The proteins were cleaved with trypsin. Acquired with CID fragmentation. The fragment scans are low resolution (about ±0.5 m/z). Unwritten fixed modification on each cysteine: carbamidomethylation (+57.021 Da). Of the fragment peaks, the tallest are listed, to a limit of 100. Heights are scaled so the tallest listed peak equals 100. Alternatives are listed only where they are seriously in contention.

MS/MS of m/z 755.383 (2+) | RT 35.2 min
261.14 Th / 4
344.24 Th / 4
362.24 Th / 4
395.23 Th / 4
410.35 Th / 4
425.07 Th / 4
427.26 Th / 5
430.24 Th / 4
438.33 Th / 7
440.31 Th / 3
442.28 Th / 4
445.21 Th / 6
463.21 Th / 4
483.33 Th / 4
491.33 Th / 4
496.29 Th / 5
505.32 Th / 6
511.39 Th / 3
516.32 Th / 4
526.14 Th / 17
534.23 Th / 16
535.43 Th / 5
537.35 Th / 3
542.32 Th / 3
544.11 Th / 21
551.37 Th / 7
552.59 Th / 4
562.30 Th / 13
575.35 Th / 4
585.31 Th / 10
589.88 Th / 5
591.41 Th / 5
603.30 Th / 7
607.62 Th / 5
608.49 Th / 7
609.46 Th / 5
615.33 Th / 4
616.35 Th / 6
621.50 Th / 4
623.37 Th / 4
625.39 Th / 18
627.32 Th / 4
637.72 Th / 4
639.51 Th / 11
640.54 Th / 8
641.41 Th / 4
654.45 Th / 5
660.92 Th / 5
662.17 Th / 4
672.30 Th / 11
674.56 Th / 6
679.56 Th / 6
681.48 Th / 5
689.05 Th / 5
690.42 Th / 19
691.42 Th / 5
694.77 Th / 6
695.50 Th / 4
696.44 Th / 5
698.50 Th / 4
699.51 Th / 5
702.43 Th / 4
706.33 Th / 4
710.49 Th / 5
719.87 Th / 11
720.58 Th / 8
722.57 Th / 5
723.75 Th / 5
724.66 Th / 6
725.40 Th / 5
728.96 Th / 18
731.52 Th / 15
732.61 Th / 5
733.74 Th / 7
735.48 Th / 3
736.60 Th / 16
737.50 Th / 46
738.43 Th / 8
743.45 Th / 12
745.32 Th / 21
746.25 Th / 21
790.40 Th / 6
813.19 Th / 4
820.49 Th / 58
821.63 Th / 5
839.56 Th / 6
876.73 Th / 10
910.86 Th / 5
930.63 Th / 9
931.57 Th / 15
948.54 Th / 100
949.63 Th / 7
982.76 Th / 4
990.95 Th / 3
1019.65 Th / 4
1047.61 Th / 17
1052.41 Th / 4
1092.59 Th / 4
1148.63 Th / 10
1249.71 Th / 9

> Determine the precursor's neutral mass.
1508.751 Da, obtained as 2 × (m/z − 1.00728).

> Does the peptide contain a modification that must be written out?
No, none.

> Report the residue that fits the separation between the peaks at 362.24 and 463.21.
The interval measures 100.97 and matches threonine (T), residue mass 101.05.

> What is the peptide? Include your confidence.
1. METTVQAPFSGTIK (high, 99%)

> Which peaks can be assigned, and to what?
948.54 y9, 820.49 y8, 746.25 p-H2O^2, 690.42 b6, 625.39 y12^2, 1047.61 y10, 534.23 a5, 931.57 y9-NH3, 731.52 y7-H2O, 562.30 b5, 743.45 b7-H2O, 672.30 b6-H2O, 1148.63 y11, 1249.71 y12, 930.63 y9-H2O, 949.63 y9 13C, 505.32 y5, 445.21 b4-H2O, 821.63 y8 13C, 732.61 y7-H2O 13C, 691.42 b6 13C, 463.21 b4, 362.24 b3, 261.14 b2, 1092.59 b10